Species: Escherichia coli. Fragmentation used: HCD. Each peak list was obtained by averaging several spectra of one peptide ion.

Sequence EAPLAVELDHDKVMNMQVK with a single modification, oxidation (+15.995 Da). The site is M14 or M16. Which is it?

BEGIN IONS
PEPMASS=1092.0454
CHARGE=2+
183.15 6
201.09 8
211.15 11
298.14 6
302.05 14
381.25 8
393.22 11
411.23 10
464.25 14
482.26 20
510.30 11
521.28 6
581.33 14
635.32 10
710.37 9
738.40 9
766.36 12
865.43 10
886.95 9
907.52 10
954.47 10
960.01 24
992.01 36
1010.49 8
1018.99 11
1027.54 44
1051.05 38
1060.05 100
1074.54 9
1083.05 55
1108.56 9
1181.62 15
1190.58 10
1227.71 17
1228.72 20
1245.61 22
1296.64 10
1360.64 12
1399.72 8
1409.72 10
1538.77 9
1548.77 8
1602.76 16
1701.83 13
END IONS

M16, not M14, is consistent with y4 at 521.28, y5 at 635.32 and b14 at 1548.77. site: M16 | peptide: EAPLAVELDHDKVMNM[+15.9949]QVK.

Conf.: confident
Fragment annotation: 521.28 y4 | 635.32 y5 | 766.36 y6 | 865.43 y7 | 1108.56 y9 | 1245.61 y10 | 1360.64 y11 | 1602.76 y13 | 1701.83 y14 | 886.95 y15²⁺ | 992.01 y17²⁺ | 1027.54 y18²⁺ | 201.09 b2 | 298.14 b3 | 411.23 b4 | 482.26 b5 | 581.33 b6 | 710.37 b7 | 1190.58 b11 | 1548.77 b14 | 1018.99 b18²⁺ | 1181.62 y10-CH4SO | 1296.64 y11-CH4SO | 1409.72 y12-CH4SO | 1538.77 y13-CH4SO | 960.01 y17-CH4SO²⁺ | 393.22 b4-H2O | 464.25 b5-H2O | 1399.72 b13-H2O | 1010.49 b18-NH3²⁺ | 1060.05 precursor-CH4SO²⁺ | 1083.05 precursor-H2O²⁺ | 183.15 int PL-CO | 211.15 int PL | 381.25 int PLAV | 510.30 int PLAVE